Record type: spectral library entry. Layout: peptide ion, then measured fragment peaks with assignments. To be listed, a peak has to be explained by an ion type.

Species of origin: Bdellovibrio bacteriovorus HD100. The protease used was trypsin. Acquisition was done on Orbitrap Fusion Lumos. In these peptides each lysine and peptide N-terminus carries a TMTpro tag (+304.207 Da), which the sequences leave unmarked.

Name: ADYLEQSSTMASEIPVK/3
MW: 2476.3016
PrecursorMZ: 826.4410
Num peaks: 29
216.097 2 int. QS
240.097 5 int. EQ-H2O
258.107 6 int. EQ
270.107 2 int. ASE-H2O
288.118 1 int. ASE
305.214 2 tag ion
324.223 9 y3 2+
376.251 2 b1
451.319 28 y1
491.278 7 b2
550.387 9 y2
647.440 100 y3
654.340 19 b3
739.428 2 a4
760.523 10 y4
767.424 35 b4
868.473 1 a5
889.564 2 y5
896.466 31 b5
976.597 4 y6
996.533 1 a6
1024.524 13 b6
1047.637 2 y7
1093.545 3 b7-H2O
1111.557 6 b7
1180.575 4 b8-H2O
1198.589 3 b8
1281.625 6 b9-H2O
1299.632 3 b9
Reliability: 99%

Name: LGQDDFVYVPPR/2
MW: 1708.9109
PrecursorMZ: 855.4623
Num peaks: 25
255.145 9 y2-NH3
272.171 5 y2
305.214 17 tag ion
352.197 44 y3-NH3
369.224 76 y3
390.304 16 a1
418.298 34 b1
468.292 15 y4
475.320 8 b2
603.379 9 b3
631.357 12 y5
718.406 15 b4
730.419 7 y6
833.432 42 b5
846.458 9 p-H2O 2+
877.491 100 y7
952.508 6 a6
980.498 27 b6
992.518 54 y8
1079.570 36 b7
1107.544 10 y9
1235.604 7 y10
1242.631 34 b8
1292.625 52 y11
1341.703 27 b9
Reliability: 99%

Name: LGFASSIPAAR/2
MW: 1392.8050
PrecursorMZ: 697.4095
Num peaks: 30
229.129 6 y2-NH3
240.134 11 int. PAA
246.156 4 y2
300.166 5 y3-NH3
305.214 27 tag ion
390.303 29 a1
397.219 58 y4-NH3
414.245 58 y4
418.298 60 b1
475.320 22 b2
510.304 3 y5-NH3
527.329 11 y5
594.394 13 a3
614.363 12 y6
622.388 26 b3
688.405 16 p-H2O 2+
693.426 22 b4
701.392 21 y7
762.445 5 b5-H2O
772.430 30 y8
780.457 18 b5
839.495 6 a6
849.478 34 b6-H2O
867.490 48 b6
919.497 21 y9
952.583 9 a7
962.562 25 b7-H2O
976.519 100 y10
980.574 37 b7
1148.666 6 b9
Reliability: 99%

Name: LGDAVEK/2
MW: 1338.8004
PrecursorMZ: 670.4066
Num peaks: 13
305.215 48 tag ion
390.304 39 a1
418.300 79 b1
451.320 100 y1
475.319 18 b2
580.364 46 y2
590.349 72 b3
661.388 54 b4
679.432 29 y3
750.465 66 y4
760.450 55 b5
889.497 40 b6
922.515 49 y6
Reliability: 99%